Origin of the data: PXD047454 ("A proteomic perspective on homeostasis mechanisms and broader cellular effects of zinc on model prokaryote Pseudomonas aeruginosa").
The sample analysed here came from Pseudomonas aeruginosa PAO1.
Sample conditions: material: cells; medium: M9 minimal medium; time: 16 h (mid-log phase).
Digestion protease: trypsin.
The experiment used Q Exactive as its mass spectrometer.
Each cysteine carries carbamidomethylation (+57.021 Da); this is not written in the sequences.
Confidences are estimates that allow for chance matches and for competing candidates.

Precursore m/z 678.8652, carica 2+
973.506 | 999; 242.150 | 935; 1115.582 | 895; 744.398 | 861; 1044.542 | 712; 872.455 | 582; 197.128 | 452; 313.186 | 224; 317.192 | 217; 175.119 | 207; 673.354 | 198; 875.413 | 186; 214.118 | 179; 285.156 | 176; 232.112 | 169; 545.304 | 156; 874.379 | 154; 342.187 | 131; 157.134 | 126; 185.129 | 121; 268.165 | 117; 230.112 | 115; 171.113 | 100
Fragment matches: [(175.119, "y1 +R"), (317.192, "y3 +AA"), (545.304, "y5 +LD"), (673.354, "y6 +Q"), (744.398, "y7 +A"), (872.455, "y8 +Q"), (973.506, "y9 +T"), (1044.542, "y10 +A"), (1115.582, "y11 +A"), (242.150, "b3 +AAV"), (313.186, "b4 +A"), (171.113, "int AV"), (230.112, "int TQ")]
Rank 1: AAVAATQAQLDAAR
Confidence: almost certain
Mods: none
Calculated mass: 1355.7157 Da
Precursor error: +0.1 ppm
Protein match: Resistance-Nodulation-Cell Division (RND) multidrug efflux membrane fusion protein MexE (mexE, Q9I0Y9)
Measured neutral mass: 1355.716 Da
Order not shown by the fragments: A1-V3, L10-D11